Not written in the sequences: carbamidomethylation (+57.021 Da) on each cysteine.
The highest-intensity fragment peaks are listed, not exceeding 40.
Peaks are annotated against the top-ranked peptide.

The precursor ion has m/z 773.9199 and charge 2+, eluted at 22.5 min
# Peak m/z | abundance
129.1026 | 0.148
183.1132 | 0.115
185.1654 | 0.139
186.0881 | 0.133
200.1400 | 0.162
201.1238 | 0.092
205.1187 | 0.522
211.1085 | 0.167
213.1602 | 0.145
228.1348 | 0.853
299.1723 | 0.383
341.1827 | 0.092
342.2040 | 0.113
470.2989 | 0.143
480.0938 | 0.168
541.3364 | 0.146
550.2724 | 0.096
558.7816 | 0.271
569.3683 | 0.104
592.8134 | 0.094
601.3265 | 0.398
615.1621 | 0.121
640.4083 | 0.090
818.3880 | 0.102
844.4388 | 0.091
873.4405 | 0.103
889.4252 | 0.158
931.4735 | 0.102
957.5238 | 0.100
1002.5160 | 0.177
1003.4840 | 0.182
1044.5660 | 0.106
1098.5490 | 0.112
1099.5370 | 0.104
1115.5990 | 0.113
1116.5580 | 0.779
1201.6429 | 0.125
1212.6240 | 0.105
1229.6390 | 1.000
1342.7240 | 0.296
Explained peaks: 183.11 internal-SL-18, 185.17 internal-IV-28, 186.09 internal-NA, 200.14 a2, 201.12 internal-SL, 205.12 y2, 211.11 b2-17, 213.16 internal-IV, 228.13 b2, 299.17 b3, 342.20 internal-DLI, 470.30 internal-KDLI, 550.27 b11-17^2, 558.78 b11^2, 873.44 b9, 1098.55 b11-18, 1099.54 b11-17, 1116.56 b11, 1201.64 a12, 1212.62 b12-17, 1229.64 b12, 1342.72 b13
Shortlist:
#1 INASTDSLAKDLIVS | 0.90
Modifications: none
Chemical formula: C66H115N17O25
Calculated mass: 1545.8250 Da
Share of listed intensity explained: 71%
Cleavages seen: 6 of 14
Organism: Homo sapiens
Neutral mass: 1545.825 Da
Cleavage: one end was not made by the enzyme
Order not shown by the fragments: I1-N2, S4-A9, K10-D11, V14-S15

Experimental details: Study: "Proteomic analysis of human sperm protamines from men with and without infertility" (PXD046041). Origin (species): Homo sapiens. The sample: material: sperm; extract: acid-extracted protamines, gel bands of protamine 1 and 2. Digestion of the proteins employed trypsin. Spectrometer: Orbitrap Fusion Lumos.